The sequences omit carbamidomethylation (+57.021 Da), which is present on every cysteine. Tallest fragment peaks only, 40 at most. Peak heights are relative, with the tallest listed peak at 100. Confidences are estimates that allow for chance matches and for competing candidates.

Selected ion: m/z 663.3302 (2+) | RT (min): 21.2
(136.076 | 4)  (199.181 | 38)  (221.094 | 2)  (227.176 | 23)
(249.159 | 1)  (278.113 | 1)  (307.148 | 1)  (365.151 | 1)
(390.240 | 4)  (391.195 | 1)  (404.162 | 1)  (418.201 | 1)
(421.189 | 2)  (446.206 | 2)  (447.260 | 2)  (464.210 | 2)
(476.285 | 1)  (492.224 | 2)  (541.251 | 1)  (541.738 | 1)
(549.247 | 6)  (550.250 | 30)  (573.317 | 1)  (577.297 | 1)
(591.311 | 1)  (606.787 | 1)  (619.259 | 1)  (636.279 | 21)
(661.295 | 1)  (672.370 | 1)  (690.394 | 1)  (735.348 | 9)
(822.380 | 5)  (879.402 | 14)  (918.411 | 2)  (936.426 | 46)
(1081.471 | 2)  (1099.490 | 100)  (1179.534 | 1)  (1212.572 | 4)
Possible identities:
1. IIYGGSVSGANCK | 0.99
Matched intensity: 95% | Cleavages seen: 11 of 12
Fragment matches: y11 (1099.490); y10 (936.426); a2 (199.181); y11^2+ (550.250); b2 (227.176); y6 (636.279); y9 (879.402); y7 (735.348); y5 (549.247); y8 (822.380); y12 (1212.572); imm(Y) (136.076); b3 (390.240); b4 (447.260); y11-H2O (1081.471); y3 (421.189); int YG (221.094); y10-H2O (918.411); y4 (492.224); y3-NH3 (404.162); b6 (591.311); b7-H2O (672.370); b7 (690.394); y2 (307.148); y12^2+ (606.787); y11-NH3^2+ (541.738); int YGG (278.113); y6-NH3 (619.259)

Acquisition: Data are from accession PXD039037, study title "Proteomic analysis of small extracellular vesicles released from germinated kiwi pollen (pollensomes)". This sample is of Actinidia chinensis origin. Recorded for this sample: material: extracellular vesicles from pollen; treatment: germinated pollen; medium: germination medium (10% sucrose, boric acid, calcium nitrate). For digestion, trypsin was used. MS used: TripleTOF 6600.